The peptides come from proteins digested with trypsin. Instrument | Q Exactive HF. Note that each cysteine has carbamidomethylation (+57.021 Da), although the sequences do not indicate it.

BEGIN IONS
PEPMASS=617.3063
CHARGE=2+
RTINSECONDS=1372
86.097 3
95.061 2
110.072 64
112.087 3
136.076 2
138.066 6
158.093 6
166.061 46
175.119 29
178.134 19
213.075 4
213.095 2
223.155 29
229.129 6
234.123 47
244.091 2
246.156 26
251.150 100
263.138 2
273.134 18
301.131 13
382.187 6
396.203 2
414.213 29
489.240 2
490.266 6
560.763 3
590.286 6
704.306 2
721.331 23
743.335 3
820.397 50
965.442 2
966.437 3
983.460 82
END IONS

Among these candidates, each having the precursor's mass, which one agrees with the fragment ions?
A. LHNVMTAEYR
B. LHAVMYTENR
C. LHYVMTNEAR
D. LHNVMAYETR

C
Series b and y, matched ions: 4 for A, 4 for B, 10 for C and 4 for D.

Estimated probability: 99%
Fragment ions:
86.097 imm. L/I
110.072 imm. H
112.087 imm. R-NH3
136.076 imm. Y
158.093 y1-NH3
175.119 y1
223.155 a2
229.129 y2-NH3
244.091 internal NE
246.156 y2
251.150 b2
263.138 internal YV
273.134 internal HY-CO
301.131 internal HY
396.203 b3-H2O
414.213 b3
489.240 y4
560.763 y9^2
590.286 y5
704.306 y6-NH3
721.331 y6
820.397 y7
965.442 y8-H2O
966.437 y8-NH3
983.460 y8